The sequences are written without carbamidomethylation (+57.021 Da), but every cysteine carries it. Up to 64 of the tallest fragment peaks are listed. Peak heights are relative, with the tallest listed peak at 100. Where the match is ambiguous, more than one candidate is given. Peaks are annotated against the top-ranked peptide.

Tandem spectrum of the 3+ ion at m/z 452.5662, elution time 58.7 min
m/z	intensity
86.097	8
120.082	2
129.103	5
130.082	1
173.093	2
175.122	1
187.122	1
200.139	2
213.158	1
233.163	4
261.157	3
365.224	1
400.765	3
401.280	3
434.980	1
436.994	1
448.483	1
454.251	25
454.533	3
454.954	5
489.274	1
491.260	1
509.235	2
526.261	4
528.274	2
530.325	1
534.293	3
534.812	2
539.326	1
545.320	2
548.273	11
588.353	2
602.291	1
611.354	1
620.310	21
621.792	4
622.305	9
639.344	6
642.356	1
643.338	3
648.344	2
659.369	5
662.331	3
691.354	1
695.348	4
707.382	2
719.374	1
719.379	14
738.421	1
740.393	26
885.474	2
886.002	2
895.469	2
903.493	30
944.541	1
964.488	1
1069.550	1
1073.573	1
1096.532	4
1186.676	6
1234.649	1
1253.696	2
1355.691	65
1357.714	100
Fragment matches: 175.122 -> y1; 643.338 -> y5; 740.393 -> y6; 964.488 -> y8; 548.273 -> y9++; 621.792 -> y10++; 261.157 -> b2; 528.274 -> y4-H2O; 233.163 -> a2; 86.097 -> L/I immonium; 120.082 -> F immonium
ID: LFMSHPPLEER, 0.99
Modifications: none
Molecular formula: C61H94N16O17S
Calculated mass: 1354.6704 Da
Mass error: +4.7 ppm
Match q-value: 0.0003
Source protein: Protease HtpX (htpX, C3K733)
Location: 277-287
Taxon: Pseudomonas fluorescens

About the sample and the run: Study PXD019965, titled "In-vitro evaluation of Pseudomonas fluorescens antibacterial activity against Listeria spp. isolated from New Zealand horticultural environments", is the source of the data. The sample material stems from Pseudomonas fluorescens. The sample: material: cells; medium: BHI broth; time: 24 h growth; extract: whole-cell lysate, tryptic digest. Proteins were proteolysed with trypsin. Note that the instrument was TripleTOF 6600.